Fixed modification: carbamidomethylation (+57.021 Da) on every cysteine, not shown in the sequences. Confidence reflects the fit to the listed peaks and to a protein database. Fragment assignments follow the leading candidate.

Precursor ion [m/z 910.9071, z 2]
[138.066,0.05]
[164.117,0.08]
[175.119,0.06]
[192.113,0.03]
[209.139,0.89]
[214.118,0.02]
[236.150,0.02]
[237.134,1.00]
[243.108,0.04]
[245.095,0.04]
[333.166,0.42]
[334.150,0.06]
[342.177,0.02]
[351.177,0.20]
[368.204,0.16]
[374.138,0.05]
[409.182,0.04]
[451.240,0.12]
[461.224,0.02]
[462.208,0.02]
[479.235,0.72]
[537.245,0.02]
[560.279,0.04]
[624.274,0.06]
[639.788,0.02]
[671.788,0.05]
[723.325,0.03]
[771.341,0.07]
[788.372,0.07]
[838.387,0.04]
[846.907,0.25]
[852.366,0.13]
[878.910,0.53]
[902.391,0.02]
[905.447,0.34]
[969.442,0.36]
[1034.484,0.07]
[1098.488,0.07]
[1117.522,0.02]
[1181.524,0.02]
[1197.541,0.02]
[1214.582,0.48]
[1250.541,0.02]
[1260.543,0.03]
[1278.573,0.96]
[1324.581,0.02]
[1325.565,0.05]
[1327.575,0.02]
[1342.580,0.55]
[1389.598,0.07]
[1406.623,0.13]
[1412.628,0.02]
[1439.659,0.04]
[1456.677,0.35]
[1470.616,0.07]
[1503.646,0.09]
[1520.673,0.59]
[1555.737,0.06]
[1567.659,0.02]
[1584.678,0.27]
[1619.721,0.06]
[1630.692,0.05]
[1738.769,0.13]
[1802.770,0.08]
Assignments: y1 +R at 175.119 | y3 +SM[+15.9949] at 409.182 | y4 +Q at 537.245 | y5 +S at 624.274 | y6 +F at 771.341 | y8 +PT at 969.442 | y9 +E at 1098.488 | y11 +PM[+15.9949] at 1342.580 | y11^2 at 671.788 | y12 +Q at 1470.616 | y13 +N at 1584.678 | b2 +HV at 237.134 | b3 +N at 351.177 | b4 +Q at 479.235 | b6 +PM[+15.9949] at 723.325 | b7 +E at 852.366 | b10 +PTF at 1197.541 | b12 +SQ at 1412.628 | y5-CH4SO at 560.279 | y8-CH4SO at 905.447 | y9-CH4SO at 1034.484 | y10-CH4SO at 1181.524 | y11-CH4SO at 1278.573 | y11-H2O at 1324.581 | y11-NH3 at 1325.565 | y11-CH4SO^2 at 639.788 | y13-CH4SO at 1520.673 | y13-NH3 at 1567.659 | b3-H2O at 333.166 | b3-NH3 at 334.150 | b4-H2O at 461.224 | b4-NH3 at 462.208 | b7-CH4SO at 788.372 | a2 at 209.139 | a4 at 451.240 | parent-CH4SO^2 at 878.910 | parent-NH3^2 at 902.391 | internal-VN at 214.118 | internal-NQ at 243.108 | internal-PM[+15.9949] at 245.095 | internal-VNQ at 342.177 | internal-PM[+15.9949]E at 374.138
Ranked matches:
1. HVNQPM[+15.9949]EPTFSQSM[+15.9949]R (very high, 99%)
Modifications: oxidation on M6 and oxidation on M14; Molecular formula: C75H117N23O26S2; Calculated mass: 1819.7982 Da; Mass error: +0.8 ppm; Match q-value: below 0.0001; Protein match: dynamin GTPase (SMACR_08468, A0A8S8ZH50); Observed mass: 1819.800 Da

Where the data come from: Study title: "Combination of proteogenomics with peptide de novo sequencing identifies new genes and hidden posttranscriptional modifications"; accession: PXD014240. Organism(s): Sordaria macrospora. Experimental condition: strain: R19027 (wild type); genotype: wild type; genome: PRJNA391581; material: mycelium; time: 7 days; medium: BMM liquid medium; method: trypsin digestion, pH 8. Proteolysis: trypsin.